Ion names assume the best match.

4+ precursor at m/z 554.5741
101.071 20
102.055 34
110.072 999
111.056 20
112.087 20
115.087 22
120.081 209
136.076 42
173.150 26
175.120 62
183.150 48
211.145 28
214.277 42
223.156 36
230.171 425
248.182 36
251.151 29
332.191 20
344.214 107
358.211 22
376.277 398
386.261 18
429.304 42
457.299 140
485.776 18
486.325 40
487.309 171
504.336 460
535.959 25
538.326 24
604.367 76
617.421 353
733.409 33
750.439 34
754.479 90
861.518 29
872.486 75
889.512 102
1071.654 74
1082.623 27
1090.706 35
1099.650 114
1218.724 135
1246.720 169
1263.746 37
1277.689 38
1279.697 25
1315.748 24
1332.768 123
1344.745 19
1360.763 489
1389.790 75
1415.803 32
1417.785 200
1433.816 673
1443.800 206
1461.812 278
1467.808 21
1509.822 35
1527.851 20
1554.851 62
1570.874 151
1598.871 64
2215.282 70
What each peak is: y1 +K(+229.16) at 376.28, y2 +Q at 504.34, y3 +L at 617.42, y4 +H at 754.48, b1 +(+229.16)-N at 344.21, b2 +L at 457.30, b3 +F at 604.37, b4 +E at 733.41, b5 +R at 889.51, b7 +PL at 1099.65, b8 +F at 1246.72, b9 +N at 1360.76, b10 +T at 1461.81, b11 +H at 1598.87, y2-H2O at 486.33, y2-NH3 at 487.31, b5-NH3 at 872.49, b7-NH3 at 1082.62, b10-H2O at 1443.80, a2 at 429.30, a5 at 861.52, a7 at 1071.65, a8 at 1218.72, a9 at 1332.77, a10 at 1433.82, a11 at 1570.87, prec at 2215.28, int PL-CO at 183.15, int PL at 211.15, int HL-CO at 223.16, int HL at 251.15, Imm-Q at 101.07, Imm-E at 102.06, Imm-H at 110.07, Imm-R-NH3 at 112.09, Imm-F at 120.08, intact tag at 230.17
Peptide call: (+229.16)-NLFERPLFNTHLQK(+229.16)
ID confidence: firm, 99%
Modifications: a TMT 6/10/11-plex tag on the N-terminus and a TMT 6/10/11-plex tag on K14
Elemental formula: C97[13C]8H165N25[15N]2O25
Calculated mass: 2214.2679 Da
Error: -0.3 ppm
Protein: RecQ-like DNA helicase BLM (BLM, P54132)
Protein's organism: Homo sapiens
Order not shown by the fragments: P6-L7

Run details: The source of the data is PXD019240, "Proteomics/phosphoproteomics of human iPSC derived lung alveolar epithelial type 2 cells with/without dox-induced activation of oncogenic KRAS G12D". The sample was sourced from Homo sapiens. Digest: trypsin. Which instrument? Q Exactive HF-X. Where isotope peaks gave a fragment's charge, it was converted to its singly charged m/z.